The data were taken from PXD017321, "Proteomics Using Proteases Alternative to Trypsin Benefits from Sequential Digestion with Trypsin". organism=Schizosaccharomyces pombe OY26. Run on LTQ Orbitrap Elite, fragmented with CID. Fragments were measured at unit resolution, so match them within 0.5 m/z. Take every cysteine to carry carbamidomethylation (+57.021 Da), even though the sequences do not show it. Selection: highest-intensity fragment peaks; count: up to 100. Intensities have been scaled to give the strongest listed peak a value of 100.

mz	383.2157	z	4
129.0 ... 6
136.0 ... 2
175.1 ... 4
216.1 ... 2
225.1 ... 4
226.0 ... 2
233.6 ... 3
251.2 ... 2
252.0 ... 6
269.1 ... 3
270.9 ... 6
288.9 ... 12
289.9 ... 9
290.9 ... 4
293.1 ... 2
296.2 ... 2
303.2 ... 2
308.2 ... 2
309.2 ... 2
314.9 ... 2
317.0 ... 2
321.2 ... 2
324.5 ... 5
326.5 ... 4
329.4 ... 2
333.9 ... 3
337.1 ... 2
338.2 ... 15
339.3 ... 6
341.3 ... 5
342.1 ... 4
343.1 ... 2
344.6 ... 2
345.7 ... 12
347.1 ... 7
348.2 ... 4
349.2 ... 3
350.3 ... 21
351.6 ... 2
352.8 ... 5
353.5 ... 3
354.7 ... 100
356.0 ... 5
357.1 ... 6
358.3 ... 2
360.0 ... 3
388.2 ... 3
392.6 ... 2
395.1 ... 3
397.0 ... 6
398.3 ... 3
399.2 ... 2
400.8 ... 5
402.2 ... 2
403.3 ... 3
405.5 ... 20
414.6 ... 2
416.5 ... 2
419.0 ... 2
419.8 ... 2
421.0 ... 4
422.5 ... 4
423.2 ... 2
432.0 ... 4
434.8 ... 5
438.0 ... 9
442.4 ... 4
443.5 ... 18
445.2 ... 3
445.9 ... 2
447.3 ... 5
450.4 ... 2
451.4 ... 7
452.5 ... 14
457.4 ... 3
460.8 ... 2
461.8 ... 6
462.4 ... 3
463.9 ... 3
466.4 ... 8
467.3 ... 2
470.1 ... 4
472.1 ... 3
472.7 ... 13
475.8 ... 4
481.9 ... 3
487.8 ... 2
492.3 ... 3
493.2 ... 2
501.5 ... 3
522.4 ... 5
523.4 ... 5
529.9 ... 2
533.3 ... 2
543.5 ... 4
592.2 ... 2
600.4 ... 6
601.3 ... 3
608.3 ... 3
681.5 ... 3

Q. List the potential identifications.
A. DSKNYIKSKKYR
ID confidence: 99%

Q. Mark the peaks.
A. y2 338.2, y6^2 405.5, y10^3 443.5, b4 445.2, y3 466.4, y3 M+1 467.3, b5 608.3

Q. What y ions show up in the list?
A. y2, y3, y6 and y10.

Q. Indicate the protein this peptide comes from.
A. 1,3-beta-glucanosyltransferase gas2 (gas2, Q9USU5), residues 176 to 187.

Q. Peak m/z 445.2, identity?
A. m/z 445.2 = b4; the first 4 residues (DSKN), charge 1+.